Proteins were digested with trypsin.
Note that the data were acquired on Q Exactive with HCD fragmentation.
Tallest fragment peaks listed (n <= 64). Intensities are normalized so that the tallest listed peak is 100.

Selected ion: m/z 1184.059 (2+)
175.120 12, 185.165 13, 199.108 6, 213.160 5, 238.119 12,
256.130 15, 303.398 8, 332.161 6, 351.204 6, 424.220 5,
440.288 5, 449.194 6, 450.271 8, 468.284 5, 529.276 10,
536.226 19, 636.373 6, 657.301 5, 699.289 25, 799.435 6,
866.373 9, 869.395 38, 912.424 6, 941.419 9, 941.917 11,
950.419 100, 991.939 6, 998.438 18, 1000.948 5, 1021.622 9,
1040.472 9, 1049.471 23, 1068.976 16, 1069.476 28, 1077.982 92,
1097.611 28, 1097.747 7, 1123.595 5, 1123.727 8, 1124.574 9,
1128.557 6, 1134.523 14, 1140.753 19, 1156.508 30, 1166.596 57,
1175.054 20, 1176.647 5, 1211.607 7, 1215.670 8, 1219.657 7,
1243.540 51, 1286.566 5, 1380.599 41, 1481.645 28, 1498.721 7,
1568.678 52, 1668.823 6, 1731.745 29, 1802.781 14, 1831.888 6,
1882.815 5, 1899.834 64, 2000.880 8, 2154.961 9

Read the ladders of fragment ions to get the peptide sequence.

Taking the precursor at m/z 1184.059 with its charge of 2+, we get a neutral mass of 2366.103 Da.

y ladder as read from the C-terminus, with water plus a proton (19.018) as the base:
y1 175.120: +156.102 = R
y3 449.194: +274.074 = a gap that could be C(+57.02) + N
y4 536.226: +87.032 = S
y5 699.289: +163.063 = Y
y7 869.395: +170.106 = a gap that could be A + V, or G + L/I
y8 998.438: +129.043 = E
y9 1069.476: +71.038 = A
y10 1156.508: +87.032 = S
y11 1243.540: +87.032 = S
y12 1380.599: +137.059 = H
y13 1481.645: +101.046 = T
y14 1568.678: +87.033 = S
y15 1731.745: +163.067 = Y
y16 1802.781: +71.036 = A
y17 1899.834: +97.053 = P
y18 2000.880: +101.046 = T
y20 2154.961: +154.081 = a gap that could be G + P
MH+ minus the last y ion: 212.15 = a gap that could be L/I + V

b-ion ladder, read starting at the N-terminus, from a single proton (1.007):
b2 213.160: +212.153 = a gap that could be L/I + V
b(n) 468.284: +255.124 = unidentified residues
b(n) 636.373: +168.089 = a gap that could be A + P
b(n) 799.435: +163.062 = Y
b(n) 1124.574: +325.139 = unidentified residues
b(n) 1211.607: +87.033 = S
b(n) 1498.721: +287.114 = a gap that could be T + W
b(n) 1668.823: +170.102 = a gap that could be A + V, or G + L/I
b(n) 1831.888: +163.065 = Y

Partial sequence: <gap 212.153><gap 154.081>TPAYSTHSSAE<gap 170.102>YS<gap 274.074>R.

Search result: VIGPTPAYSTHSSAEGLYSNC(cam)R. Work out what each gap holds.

VI accounts for the 212.153 gap (calc. 212.152).
GP accounts for the 154.081 gap (calc. 154.074).
GL accounts for the 170.102 gap (calc. 170.106).
NC(cam) accounts for the 274.074 gap (calc. 274.074).
Calculated mass 2366.096 Da; observed 2366.103 Da.

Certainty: firm, 99%
Labelled peaks: y17++ (950.42), y20++ (1077.98), y17+ (1899.83), y14+ (1568.68), y11+ (1243.54), y12+ (1380.60), y7+ (869.40), y10+ (1156.51), y15+ (1731.75), y9+ (1069.48), y13+ (1481.65), y5+ (699.29), y19++ (1049.47), parent-H2O++ (1175.05), y4+ (536.23), y8+ (998.44), y20-H2O++ (1068.98), int. GPT (256.13), y21++ (1134.52), y16+ (1802.78), a2+ (185.17), y1+ (175.12), int. GPT-H2O (238.12), y17-H2O++ 13C (941.92), y20+ (2154.96), b11+ (1124.57), y15++ (866.37), y19-H2O++ (1040.47), y17-H2O++ (941.42), b5-H2O+ (450.27), y18+ (2000.88), b12+ (1211.61), b15+ (1498.72), b7+ (636.37), y18-H2O++ (991.94), b18+ (1831.89), b17+ (1668.82), int. PAY (332.16), b8+ (799.44), int. PT (199.11), y3+ (449.19), y18++ (1000.95), y17-NH3+ (1882.82), b2+ (213.16), b5+ (468.28), int. PAYSTH (657.30), a5+ (440.29)